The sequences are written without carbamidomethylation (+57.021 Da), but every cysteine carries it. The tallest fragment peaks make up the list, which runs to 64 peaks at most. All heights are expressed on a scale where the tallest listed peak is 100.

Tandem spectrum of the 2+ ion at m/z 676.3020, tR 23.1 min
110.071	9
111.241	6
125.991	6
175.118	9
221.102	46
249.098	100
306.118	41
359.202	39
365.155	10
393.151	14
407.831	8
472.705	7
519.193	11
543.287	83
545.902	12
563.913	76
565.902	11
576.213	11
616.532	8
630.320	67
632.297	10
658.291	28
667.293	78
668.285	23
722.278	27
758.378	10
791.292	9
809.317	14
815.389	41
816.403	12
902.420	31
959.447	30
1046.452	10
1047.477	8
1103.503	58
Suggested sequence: [-17.0265]-QHGSGSGQSPSPSR
Reliability: confident, 99%
Lower-ranked matches: none in contention
Molecular formula: C53H82N20O22
Monoisotopic mass: 1350.5913 Da
Mass error: -1.3 ppm
Share of listed intensity explained: 77%
From protein: Hornerin (HRNR, Q86YZ3)
Protein's organism: Homo sapiens
Ion assignments: 175.12: y1 | 359.20: y3 | 543.29: y5 | 630.32: y6 | 758.38: y7 | 815.39: y8 | 902.42: y9 | 959.45: y10 | 1103.50: y12 | 249.10: b2 | 306.12: b3 | 393.15: b4 | 722.28: b8 | 809.32: b9 | 519.19: b6-H2O | 576.21: b7-H2O | 791.29: b9-H2O | 221.10: a2 | 365.16: a4 | 667.29: precursor-H2O++ | 110.07: immonium H

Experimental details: The specimen is from Homo sapiens. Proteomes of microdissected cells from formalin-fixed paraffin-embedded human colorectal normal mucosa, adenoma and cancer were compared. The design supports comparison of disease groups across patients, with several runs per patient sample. Recorded for this sample: material: colorectal tissue, microdissected cells (FFPE); clinical group: normal mucosa. Which fragmentation method? HCD.